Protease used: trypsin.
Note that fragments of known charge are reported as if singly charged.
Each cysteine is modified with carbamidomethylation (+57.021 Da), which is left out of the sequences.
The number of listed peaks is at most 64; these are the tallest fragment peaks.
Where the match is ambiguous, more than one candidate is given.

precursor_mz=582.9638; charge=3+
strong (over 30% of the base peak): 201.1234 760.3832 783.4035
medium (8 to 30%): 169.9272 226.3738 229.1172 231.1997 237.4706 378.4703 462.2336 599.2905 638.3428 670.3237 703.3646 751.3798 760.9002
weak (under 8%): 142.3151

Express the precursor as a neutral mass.
Evaluating 3 × (m/z − 1.00728) gives 1745.870 Da.

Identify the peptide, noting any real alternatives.
DLNELEHLLAHSEAR
How sure: almost certain

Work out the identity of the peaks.
201.1234 [a2], 229.1172 [b2], 462.2336 [y4], 599.2905 [y5], 638.3428 [y11²⁺], 670.3237 [y6], 751.3798 [b13²⁺], 783.4035 [y7]

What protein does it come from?
2-amino-3-ketobutyrate coenzyme A ligase, mitochondrial (LOC118266147, A0A9R0EUS9, Spodoptera frugiperda), residues 226 to 240 (not unique: other genes encoding it, 2).

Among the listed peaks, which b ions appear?
b2 and b13.

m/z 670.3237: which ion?
m/z 670.3237 is y6: the last 6 residues (AHSEAR), charge 1+.